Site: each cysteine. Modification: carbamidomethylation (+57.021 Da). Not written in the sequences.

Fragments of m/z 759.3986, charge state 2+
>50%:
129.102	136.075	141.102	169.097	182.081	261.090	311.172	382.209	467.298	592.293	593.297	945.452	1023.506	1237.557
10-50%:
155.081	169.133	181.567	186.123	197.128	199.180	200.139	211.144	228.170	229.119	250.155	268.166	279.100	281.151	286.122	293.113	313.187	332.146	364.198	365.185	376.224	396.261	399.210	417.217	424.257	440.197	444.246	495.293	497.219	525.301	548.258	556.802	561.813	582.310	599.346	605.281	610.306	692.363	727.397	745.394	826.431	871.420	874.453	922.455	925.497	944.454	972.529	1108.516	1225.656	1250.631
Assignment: APVNITTEVKSVEM - secure, 99%
Mods: none | Precursor mass error: +1.3 ppm | Matched intensity: 42% | Taxon: Homo sapiens | Order not shown by the fragments: A1-P2, T7-E8, K10-V12, E13-M14
Peaks accounted for: 141.102 = a2, 169.097 = b2, 250.155 = b3-H2O, 261.090 = y2-H2O, 268.166 = b3, 279.100 = y2, 311.172 = int. PVN, 332.146 = int. TTE, 364.198 = b4-H2O, 365.185 = b4-NH3, 382.209 = b4, 424.257 = int. PVNI, 444.246 = int. EVKS, 467.298 = a5, 495.293 = b5, 525.301 = int. PVNIT, 561.813 = b11-H2O++, 593.297 = y5, 692.363 = y6, 826.431 = b8, 922.455 = y8, 925.497 = b9, 1023.506 = y9, 1250.631 = y11

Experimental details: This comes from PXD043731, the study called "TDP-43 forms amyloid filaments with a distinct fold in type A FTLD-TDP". Material from Homo sapiens was analysed. Sarkosyl-insoluble, pronase-treated TDP-43 filaments dissolved in HFIP, reduced, alkylated, chymotrypsin-digested, STAGE-tip fractionated; nanoLC C18 (HSS T3) on Orbitrap Eclipse, DDA HCD MS2. Digestion: chymotrypsin. Fragment spectra were generated by HCD and measured on Orbitrap Eclipse.